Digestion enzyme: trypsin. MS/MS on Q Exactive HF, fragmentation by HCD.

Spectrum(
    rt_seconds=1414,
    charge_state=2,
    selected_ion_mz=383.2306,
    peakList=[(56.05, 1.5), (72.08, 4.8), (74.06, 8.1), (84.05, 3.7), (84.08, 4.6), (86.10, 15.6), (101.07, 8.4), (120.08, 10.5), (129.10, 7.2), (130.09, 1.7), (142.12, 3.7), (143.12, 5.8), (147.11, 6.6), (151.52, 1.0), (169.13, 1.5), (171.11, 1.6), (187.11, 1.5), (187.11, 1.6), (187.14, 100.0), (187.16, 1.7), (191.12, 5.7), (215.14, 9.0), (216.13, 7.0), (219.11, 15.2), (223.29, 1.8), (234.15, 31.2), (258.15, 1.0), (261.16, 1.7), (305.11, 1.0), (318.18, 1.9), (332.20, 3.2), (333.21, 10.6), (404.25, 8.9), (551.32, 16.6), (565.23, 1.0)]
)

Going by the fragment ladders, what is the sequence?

Precursor at m/z 383.2306 and 2+, hence neutral mass 764.447 Da.

In the y series, reading runs from the C-terminus and begins at water plus a proton (19.018):
y1 147.11: +128.09 = K
y2 234.15: +87.04 = S
y3 333.21: +99.06 = V
y4 404.25: +71.04 = A
y5 551.32: +147.07 = F
Step from the final y ion to the whole peptide (MH+): 214.13 = tentatively L/I + T, order unknown

These singly charged ions give only part of the sequence: [214.13 Da]FAVSK.

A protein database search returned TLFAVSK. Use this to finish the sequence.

TL accounts for the 214.13 gap (calc. 214.132).
Peptide mass: 764.443 Da (calculated).

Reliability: confident, 99%
Labelled peaks: 187.14 a2, 234.15 y2, 551.32 y5, 86.10 imm. L/I, 219.11 int FA, 333.21 y3, 120.08 imm. F, 215.14 b2, 404.25 y4, 74.06 a1, 129.10 y1-H2O, 216.13 y2-H2O, 147.11 y1, 143.12 int AV-CO, 191.12 int FA-CO, 72.08 imm. V, 84.08 imm. K-NH3, 332.20 int LFA, 318.18 int FAV, 261.16 int LF, 130.09 y1-NH3, 171.11 int AV, 187.11 int VS, 258.15 int AVS